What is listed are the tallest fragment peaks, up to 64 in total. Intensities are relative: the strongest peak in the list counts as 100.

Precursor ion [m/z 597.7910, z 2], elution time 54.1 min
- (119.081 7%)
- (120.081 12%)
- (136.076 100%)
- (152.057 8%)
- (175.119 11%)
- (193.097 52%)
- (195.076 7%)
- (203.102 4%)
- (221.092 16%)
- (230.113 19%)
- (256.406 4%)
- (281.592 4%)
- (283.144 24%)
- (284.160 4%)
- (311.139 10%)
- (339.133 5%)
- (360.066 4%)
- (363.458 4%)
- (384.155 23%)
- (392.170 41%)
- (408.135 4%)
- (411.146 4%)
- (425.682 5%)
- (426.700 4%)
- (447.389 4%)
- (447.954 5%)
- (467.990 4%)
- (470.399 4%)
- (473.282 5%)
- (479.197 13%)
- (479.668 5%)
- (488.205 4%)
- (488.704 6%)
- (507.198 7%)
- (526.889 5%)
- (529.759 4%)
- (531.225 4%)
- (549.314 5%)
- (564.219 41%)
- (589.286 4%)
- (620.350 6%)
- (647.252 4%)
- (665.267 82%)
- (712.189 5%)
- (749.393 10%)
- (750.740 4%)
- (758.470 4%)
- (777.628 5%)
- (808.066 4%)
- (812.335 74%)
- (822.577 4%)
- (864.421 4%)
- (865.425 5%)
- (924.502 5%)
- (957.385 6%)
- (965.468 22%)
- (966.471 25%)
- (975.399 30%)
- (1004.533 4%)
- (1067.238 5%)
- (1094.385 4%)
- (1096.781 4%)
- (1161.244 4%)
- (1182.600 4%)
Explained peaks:
imm(F) 120.08
y1 175.12
b2 230.11
y4 549.31
y5 620.35
y6 749.39
y7 864.42
y8 965.47
y8 M+1 966.47
Candidate: TQTDEALFNR
P(correct): 0.90
Alternative assignments: none close
Modifications: none | Elemental formula: C50H79N15O19 | Error: -0.2 ppm | Protein's organism: Chlamydomonas reinhardtii | Precursor neutral mass: 1193.567 Da | Residues the ladder does not order: T1-Q2, L7-N9

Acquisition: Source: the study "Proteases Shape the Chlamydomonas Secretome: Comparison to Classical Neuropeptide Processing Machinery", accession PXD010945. The sample derives from Chlamydomonas reinhardtii. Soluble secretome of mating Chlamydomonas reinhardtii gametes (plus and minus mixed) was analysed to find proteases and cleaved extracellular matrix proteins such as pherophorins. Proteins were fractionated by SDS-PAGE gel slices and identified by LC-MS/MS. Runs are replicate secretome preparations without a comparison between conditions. Sample conditions: material: soluble secretome of mating gametes; extract: SDS-PAGE gel slice, tryptic digest. Proteins were cut into peptides with trypsin. Note that the instrument was Orbitrap Fusion.